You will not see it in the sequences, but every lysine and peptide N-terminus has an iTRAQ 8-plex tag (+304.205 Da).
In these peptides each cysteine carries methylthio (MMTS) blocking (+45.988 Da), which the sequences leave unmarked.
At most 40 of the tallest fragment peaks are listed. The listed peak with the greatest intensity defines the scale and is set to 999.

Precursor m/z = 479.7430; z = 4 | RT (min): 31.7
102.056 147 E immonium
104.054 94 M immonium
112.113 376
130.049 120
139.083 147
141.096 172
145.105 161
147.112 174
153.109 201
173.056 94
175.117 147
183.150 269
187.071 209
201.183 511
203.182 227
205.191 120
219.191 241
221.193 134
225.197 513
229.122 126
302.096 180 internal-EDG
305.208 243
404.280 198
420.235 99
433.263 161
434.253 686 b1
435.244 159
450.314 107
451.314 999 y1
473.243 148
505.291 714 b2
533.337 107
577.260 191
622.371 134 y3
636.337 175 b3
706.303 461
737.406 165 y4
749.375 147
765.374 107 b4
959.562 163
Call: EAMEDGEIDGNK
Est. probability: 99%
PTMs: only the fixed ones
Molecular formula: C65[13C]14H130N20[15N]2O30S
Matched intensity: 36%
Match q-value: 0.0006
Protein match: Nucleolin (NCL, P19338)
Organism: Homo sapiens
Observed mass: 1914.943 Da
Stretches of unproven order: D5-I8, G10-N11

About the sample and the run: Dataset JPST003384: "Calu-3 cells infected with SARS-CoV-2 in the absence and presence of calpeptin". The sample under study is from Homo sapiens. The study examines how the proteome of the human lung adenocarcinoma cell line Calu-3 changes on SARS-CoV-2 infection. Infection was done with and without calpeptin, a cysteine protease inhibitor that acts on the viral protease Mpro and on host cathepsin L and calpain. Each sample was fractionated, apparently by cation exchange, and the fractions were analysed by LC-MS/MS. The sample: strain: Calu-3; material: cells. Proteins were proteolysed with trypsin. For these measurements the instrument was TripleTOF 5600.